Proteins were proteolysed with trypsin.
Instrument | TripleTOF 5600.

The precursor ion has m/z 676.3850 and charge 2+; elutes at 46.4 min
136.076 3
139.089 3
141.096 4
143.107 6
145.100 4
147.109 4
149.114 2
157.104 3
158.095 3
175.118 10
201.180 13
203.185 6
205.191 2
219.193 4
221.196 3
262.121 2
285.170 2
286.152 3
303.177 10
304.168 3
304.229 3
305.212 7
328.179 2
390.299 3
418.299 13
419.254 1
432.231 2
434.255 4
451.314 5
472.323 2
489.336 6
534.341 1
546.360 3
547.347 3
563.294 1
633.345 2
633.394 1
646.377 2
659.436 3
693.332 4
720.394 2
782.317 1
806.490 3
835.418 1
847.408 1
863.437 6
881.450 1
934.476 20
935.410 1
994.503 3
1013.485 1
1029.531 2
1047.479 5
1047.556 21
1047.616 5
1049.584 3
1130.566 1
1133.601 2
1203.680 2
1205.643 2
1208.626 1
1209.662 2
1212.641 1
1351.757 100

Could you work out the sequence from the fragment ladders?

The precursor is at m/z 676.3850, its charge is 2+, and its neutral mass is 1350.755 Da.

y fragments, read from the C-terminus, starting with one water and one proton (19.018):
y1 175.118: +156.100 = R
y2 303.177: +128.059 = Q
y(n) 693.332: +390.155 = a gap, not read here
y(n) 863.437: +170.105 = a gap consistent with A + V, or G + L/I
y(n) 934.476: +71.039 = A
Gap between the last y ion and the whole peptide (MH+): 417.29 = L/I with the terminal +304.21

From the N-terminus, the b series, with one proton (1.007) as its origin:
b1 418.299: +417.292 = L/I with the terminal +304.21
b2 489.336: +71.037 = A
b3 546.360: +57.024 = G
b4 659.436: +113.076 = L/I
b(n) 1049.584: +390.148 = a gap, not read here
Step from the final b ion to the whole peptide (MH+ - H2O): 284.17 = a gap consistent with Q + R

These steps get as far as (+304.21)-LAGL<gap 390.148>QR, leaving the gaps open. Read L as L or I.

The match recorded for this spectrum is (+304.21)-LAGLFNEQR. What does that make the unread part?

390.148: FNE, 390.154 by calculation
Calculated mass 1350.756 Da; observed 1350.755 Da.

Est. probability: 99%
What each peak is: precursor at 1351.757 | y8 at 934.476 | b1 at 418.299 | y1 at 175.118 | y2 at 303.177 | whole tag at 305.212 | y7 at 863.437 | b2 at 489.336 | y5 at 693.332 | b4 at 659.436 | y1-NH3 at 158.095 | b7 at 1049.584 | a1 at 390.299 | b3 at 546.360 | y2-NH3 at 286.152 | y7++ at 432.231